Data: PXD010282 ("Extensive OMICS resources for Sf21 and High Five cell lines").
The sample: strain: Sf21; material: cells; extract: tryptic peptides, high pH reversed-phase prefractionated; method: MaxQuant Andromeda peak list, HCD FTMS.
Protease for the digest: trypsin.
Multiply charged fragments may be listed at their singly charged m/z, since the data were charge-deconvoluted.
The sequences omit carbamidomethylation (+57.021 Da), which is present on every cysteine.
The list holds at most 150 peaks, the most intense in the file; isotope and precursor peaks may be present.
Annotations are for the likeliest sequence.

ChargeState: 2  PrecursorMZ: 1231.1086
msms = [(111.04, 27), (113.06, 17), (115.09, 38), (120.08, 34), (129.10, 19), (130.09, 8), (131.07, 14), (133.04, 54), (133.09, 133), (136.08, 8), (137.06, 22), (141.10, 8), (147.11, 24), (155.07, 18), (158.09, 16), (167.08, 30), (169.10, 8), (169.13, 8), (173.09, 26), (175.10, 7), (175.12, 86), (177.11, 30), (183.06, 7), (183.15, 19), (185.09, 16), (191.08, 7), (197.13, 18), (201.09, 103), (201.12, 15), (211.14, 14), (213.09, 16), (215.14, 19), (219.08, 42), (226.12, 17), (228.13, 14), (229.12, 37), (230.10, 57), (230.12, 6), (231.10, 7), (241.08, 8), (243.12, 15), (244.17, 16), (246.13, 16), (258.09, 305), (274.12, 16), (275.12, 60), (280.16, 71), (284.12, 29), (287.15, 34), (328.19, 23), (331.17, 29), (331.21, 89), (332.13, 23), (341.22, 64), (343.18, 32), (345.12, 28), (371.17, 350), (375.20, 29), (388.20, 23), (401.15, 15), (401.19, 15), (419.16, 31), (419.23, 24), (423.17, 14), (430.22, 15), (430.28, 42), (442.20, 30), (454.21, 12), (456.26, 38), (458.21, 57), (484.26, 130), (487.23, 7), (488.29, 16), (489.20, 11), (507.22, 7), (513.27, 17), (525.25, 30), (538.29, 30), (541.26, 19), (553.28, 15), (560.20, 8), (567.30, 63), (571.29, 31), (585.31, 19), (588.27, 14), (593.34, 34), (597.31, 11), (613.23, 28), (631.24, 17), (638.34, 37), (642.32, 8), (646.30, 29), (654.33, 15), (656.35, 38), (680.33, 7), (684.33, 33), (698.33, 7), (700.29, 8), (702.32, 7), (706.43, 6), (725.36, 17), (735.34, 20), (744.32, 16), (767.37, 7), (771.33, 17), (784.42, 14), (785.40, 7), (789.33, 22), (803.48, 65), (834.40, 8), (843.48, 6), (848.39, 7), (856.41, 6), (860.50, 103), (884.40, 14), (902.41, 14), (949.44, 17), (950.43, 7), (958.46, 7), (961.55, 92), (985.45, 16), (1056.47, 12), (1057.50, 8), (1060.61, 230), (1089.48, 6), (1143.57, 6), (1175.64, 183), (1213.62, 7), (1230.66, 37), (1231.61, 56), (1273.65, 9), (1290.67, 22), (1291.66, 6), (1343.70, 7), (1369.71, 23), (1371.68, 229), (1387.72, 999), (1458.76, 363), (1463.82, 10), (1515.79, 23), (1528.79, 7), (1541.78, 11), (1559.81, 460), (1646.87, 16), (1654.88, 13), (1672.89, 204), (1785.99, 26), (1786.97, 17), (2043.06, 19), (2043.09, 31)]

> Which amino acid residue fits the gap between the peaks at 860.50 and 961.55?
The gap amounts to 101.05; the matching residue is threonine (T) at residue mass 101.05.

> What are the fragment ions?
immonium C(cam) = 133.04, immonium Y = 136.08, internal AP-CO = 141.10, y1-NH3 = 158.09, internal SP-H2O = 167.08, internal AP = 169.10, a2 = 173.09, y1 = 175.12, internal PL-CO = 183.15, internal SP = 185.09, internal MS-CO = 191.08, internal LT-H2O = 197.13, b2 = 201.09, internal VT = 201.12, internal PL = 211.14, internal PD = 213.09, internal LT = 215.14, internal MS = 219.08, internal PC-CO = 230.10, internal PC-CO 13C = 231.10, internal CL-CO = 246.13, internal PC = 258.09, internal CL = 274.12, internal APD = 284.12, y3 = 331.21, b3 = 332.13, internal SPC = 345.12, internal PCL = 371.17, b4-H2O = 401.15, b4 = 419.16, y4 = 430.28, internal SPCL = 458.21, internal PCLL = 484.26, internal PCLLT = 585.31, y5 = 593.34, internal PCLLTA = 656.35, y6 = 706.43, b7 = 789.33, y7 = 803.48, y8-NH3 = 843.48, y8 = 860.50, b8-H2O = 884.40, b8 = 902.41, y9 = 961.55, b9-H2O = 985.45, y10 = 1060.61, y11 = 1175.64, y12-NH3 = 1273.65, y12 = 1290.67, y13-H2O = 1369.71, y13 = 1387.72, y14 = 1458.76, y15 = 1559.81, y16-H2O = 1654.88, y16 = 1672.89, y17 = 1785.99, y19 = 2043.06

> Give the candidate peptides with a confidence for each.
AEMSPCLLTAPDDVTGPLYVGVR
Estimated probability: 99%